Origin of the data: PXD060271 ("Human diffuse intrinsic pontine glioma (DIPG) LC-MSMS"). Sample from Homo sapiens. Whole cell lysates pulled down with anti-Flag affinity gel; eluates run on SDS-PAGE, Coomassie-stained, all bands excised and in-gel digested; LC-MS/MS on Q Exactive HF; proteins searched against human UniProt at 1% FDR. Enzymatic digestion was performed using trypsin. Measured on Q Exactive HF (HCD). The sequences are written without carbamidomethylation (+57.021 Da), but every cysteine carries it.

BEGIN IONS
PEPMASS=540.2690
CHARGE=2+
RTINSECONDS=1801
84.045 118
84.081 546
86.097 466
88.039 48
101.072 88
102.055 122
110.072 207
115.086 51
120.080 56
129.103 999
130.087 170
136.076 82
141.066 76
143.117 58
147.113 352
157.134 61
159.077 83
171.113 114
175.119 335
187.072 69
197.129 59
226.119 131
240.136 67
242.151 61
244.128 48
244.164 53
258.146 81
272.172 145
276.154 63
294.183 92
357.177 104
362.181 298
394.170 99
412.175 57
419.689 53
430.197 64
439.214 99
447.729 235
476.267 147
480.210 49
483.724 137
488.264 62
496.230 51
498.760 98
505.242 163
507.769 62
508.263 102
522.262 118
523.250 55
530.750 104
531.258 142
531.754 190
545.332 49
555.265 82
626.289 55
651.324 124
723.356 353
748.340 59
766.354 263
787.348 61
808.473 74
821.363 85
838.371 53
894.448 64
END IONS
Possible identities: {"LGADPAHQDR": "99%"}
Modified residues: none | Calculated monoisotopic mass: 1078.5156 Da | Error: +7.3 ppm | Intensity explained: 33% | Bond coverage: 6 of 9 | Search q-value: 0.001 | Organism: Homo sapiens
Peak assignments: imm. L/I (86.097), y6 (723.356), y1 (175.119), y6²⁺ (362.181), imm. H (110.072), p-NH3²⁺ (531.754), p-H2O²⁺ (531.258), y9²⁺ (483.724), imm. Q-NH3 (84.045), b2 (171.113), b4 (357.177), imm. Q (101.072), y7-NH3 (821.363), y4 (555.265), b3 (242.151), a2 (143.117), imm. D (88.039)